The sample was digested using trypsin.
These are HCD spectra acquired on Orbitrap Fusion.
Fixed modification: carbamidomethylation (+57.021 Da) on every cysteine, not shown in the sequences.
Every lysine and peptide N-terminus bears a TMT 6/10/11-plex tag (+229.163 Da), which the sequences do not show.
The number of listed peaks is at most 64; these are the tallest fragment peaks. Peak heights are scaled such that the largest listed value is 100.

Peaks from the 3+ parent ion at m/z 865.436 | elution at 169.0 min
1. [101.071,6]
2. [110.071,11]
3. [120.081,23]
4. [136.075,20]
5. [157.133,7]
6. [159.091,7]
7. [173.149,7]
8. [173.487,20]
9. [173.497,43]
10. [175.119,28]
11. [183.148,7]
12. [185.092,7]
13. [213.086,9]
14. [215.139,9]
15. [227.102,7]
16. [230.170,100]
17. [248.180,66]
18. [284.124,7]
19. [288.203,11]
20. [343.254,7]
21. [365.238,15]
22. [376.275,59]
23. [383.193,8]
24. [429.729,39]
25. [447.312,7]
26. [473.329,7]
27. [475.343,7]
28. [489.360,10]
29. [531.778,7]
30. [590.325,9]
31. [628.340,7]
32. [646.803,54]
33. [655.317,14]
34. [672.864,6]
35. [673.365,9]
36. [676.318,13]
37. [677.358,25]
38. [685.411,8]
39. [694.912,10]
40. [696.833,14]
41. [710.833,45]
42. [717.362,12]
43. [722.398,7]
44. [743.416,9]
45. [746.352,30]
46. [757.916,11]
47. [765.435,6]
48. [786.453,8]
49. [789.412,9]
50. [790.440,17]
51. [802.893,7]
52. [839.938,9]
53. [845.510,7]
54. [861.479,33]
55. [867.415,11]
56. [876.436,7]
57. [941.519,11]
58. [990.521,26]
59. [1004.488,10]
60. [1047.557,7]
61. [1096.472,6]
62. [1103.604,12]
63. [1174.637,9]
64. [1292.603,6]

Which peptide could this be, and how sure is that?
RVEEDTMSDQALEALSASLGSR [secure, 99%]

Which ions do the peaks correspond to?
101.071 immonium Q; 175.119 y1; 230.170 whole tag; 429.729 b5^2; 590.325 y6; 646.803 b9^2; 677.358 y7; 710.833 b10^2; 746.352 b11^2; 790.440 y8; 802.893 b12^2; 861.479 y9; 867.415 b13^2; 990.521 y10; 1103.604 y11; 1174.637 y12; 1292.603 b9

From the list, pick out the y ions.
y1, y6, y7, y8, y9, y10, y11 and y12.

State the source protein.
Calpastatin (CAST, P12675), residues 283 to 304 (other genes whose proteins hold it: 24).